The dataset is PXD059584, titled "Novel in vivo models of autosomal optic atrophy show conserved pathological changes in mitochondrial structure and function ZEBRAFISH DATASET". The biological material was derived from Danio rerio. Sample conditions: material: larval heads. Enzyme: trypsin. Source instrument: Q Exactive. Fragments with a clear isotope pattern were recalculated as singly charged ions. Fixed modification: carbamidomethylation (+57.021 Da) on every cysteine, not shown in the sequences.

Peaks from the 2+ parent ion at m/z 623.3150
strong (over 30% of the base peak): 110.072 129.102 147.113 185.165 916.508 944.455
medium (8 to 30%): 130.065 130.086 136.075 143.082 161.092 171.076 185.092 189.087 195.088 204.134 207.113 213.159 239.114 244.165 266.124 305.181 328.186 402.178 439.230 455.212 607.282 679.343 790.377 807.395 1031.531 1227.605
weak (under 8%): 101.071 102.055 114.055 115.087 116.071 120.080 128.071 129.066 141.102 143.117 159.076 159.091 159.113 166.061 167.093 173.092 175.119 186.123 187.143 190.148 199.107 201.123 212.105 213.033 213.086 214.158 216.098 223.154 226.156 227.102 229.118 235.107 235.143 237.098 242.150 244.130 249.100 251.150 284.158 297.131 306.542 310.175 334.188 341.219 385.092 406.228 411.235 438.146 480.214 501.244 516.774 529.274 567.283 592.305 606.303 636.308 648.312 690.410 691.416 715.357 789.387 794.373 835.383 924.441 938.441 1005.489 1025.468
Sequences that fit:
* STLHQSWTTGK: confident
PTMs: none; Precursor mass error: +0.4 ppm; From protein: Actinin alpha 3a (actn3a, Q7SYD3); Species: Danio rerio; Precursor neutral mass: 1244.615 Da; Order not shown by the fragments: S1-T2
Peak annotations: {"944.455": "y8", "110.072": "immonium H", "129.102": "y1-H2O", "147.113": "y1", "807.395": "y7", "204.134": "y2", "679.343": "y6", "130.086": "y1-NH3", "189.087": "b2", "305.181": "y3", "402.178": "int QSW", "439.230": "b4", "790.377": "y7-NH3", "161.092": "a2", "171.076": "b2-H2O", "567.283": "b5", "101.071": "immonium Q", "411.235": "a4", "529.274": "y9^2", "284.158": "b3-H2O", "186.123": "y2-H2O", "406.228": "y4", "592.305": "y5", "159.091": "immonium W", "789.387": "y7-H2O", "636.308": "b6-H2O", "1025.468": "b9-NH3"}